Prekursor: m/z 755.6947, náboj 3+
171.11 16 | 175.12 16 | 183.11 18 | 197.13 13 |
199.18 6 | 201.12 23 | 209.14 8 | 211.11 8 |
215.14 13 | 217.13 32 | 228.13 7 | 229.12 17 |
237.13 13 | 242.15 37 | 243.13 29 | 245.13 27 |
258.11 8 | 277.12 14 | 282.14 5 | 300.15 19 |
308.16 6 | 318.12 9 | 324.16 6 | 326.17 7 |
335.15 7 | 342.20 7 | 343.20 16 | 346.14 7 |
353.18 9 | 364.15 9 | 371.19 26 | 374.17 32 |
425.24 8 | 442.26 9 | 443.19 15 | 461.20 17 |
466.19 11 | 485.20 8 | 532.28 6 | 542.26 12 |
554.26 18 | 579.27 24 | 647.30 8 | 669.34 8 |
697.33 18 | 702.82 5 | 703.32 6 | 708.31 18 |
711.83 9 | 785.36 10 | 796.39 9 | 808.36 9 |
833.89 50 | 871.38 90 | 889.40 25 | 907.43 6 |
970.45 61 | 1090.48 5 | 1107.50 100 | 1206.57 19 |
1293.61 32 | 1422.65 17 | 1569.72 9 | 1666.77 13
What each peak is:
ion	m/z
y1	175.12
y2	335.15
y3	466.19
y4	579.27
y5	708.31
y6	871.38
y7	970.45
y8	1107.50
y8 2+	554.26
y9	1206.57
y10	1293.61
y10 2+	647.30
y11	1422.65
y11 2+	711.83
y12	1569.72
y12 2+	785.36
y13	1666.77
y13 2+	833.89
b3	242.15
b4	371.19
y2-NH3	318.12
y8-NH3	1090.48
y11-H2O 2+	702.82
y14-H2O 2+	889.40
b4-H2O	353.18
a4	343.20
GL internal	171.11
EV-CO internal	201.12
VH-CO internal	209.14
EV-H2O internal	211.11
LE-CO internal	215.14
PF-CO internal	217.13
EV internal	229.12
VH internal	237.13
LE internal	243.13
PF internal	245.13
FE internal	277.12
GLE-H2O internal	282.14
GLE internal	300.15
VEP-H2O internal	308.16
SVH internal	324.16
VEP internal	326.17
LEV internal	342.20
FES-H2O internal	346.14
FES internal	364.15
EPF internal	374.17
PFES internal	461.20
PFESVH internal	697.33
y11-H2O 2+ iso1	703.32
Peptide: AGLEVEPFESVHVYELMC(+57.02)R (very high)
Mods: carbamidomethylation on C18
Molecular formula: C100H153N25O31S2
Monoisotopic mass: 2264.0606 Da
Share of listed intensity explained: 87%
Bonds covered: 15 of 18
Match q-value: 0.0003
Observed mass: 2264.062 Da

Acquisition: Sample conditions: organism: human gut metagenome; material: feces. For digestion, trypsin was used. The experiment used Q Exactive HF as its mass spectrometer.